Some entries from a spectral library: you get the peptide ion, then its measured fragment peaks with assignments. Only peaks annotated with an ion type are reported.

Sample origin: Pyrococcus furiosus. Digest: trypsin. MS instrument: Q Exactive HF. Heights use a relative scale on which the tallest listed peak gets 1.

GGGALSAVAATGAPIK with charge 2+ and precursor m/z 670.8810
129.103 (I=0.44) y1-H2O
147.113 (I=0.33) y1
172.072 (I=0.46) b3
215.114 (I=0.65) a4
243.109 (I=0.89) b4
357.250 (I=1.00) y3
485.305 (I=0.22) y5
586.353 (I=0.15) y6
657.396 (I=0.37) y7
728.429 (I=0.46) y8
827.502 (I=0.45) y9
898.524 (I=0.17) y10
985.560 (I=0.68) y11
1098.635 (I=0.12) y12
Chance of being right: 0.99

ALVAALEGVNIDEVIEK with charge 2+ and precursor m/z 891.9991
129.103 (I=0.12) y1-H2O
157.134 (I=0.58) a2
185.128 (I=1.00) b2
214.119 (I=0.20) internal-VN
242.150 (I=0.18) internal-VAA
256.167 (I=0.14) internal-AAL
276.156 (I=0.12) y2
284.197 (I=0.41) b3
327.202 (I=0.19) internal-VNI
355.234 (I=0.27) b4
385.206 (I=0.10) internal-AALE
426.270 (I=0.43) b5
488.308 (I=0.19) y4
617.350 (I=0.14) y5
732.378 (I=0.12) y6
1115.592 (I=0.24) y10
1244.628 (I=0.14) y11
Chance of being right: 0.99